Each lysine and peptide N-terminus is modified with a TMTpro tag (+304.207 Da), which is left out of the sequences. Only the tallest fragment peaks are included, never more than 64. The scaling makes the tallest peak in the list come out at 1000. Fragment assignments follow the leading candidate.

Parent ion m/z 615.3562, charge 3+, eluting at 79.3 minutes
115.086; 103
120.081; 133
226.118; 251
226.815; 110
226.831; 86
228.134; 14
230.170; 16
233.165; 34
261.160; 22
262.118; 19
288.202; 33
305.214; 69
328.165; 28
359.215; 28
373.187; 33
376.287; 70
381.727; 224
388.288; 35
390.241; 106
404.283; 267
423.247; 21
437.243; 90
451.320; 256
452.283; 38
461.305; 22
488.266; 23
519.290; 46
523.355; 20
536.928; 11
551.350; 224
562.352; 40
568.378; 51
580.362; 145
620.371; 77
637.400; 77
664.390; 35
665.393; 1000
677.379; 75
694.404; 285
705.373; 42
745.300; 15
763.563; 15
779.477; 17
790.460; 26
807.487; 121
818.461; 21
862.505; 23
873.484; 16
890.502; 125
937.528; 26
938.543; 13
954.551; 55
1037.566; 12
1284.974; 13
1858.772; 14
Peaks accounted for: immonium F = 120.081; int(PQ) = 226.118; int(LN) = 228.134; int(FL-CO) = 233.165; int(FL) = 261.160; int(FN) = 262.118; tag ion = 305.214; int(PQF) = 373.187; a1 = 376.287; b1 = 404.283; y1 = 451.320; a2 = 523.355; b2 = 551.350; y2-H2O = 562.352; y2 = 580.362; a3 = 637.400; b3 = 665.393; y3-NH3 = 677.379; y3 = 694.404; y4-NH3 = 790.460; y4 = 807.487; a5 = 862.505; b5-NH3 = 873.484; b5 = 890.502; y5-NH3 = 937.528; y5 = 954.551; b6 = 1037.566
Leading candidate: VFNPQFLNEK (confidence 0.99)
PTMs: only the fixed ones | Theoretical neutral mass: 1843.0489 Da | Matched intensity: 72% | Cleavages seen: 8 of 9 | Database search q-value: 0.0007

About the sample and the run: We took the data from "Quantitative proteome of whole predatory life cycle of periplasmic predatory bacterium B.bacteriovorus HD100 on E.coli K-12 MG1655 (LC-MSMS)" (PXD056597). Derived from Bdellovibrio bacteriovorus HD100. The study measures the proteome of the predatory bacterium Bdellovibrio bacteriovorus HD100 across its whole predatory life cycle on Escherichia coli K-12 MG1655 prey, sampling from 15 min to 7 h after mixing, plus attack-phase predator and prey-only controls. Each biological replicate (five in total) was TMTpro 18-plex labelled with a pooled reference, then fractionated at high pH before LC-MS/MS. Proteolysis was carried out with trypsin. Instrument | Orbitrap Fusion Lumos.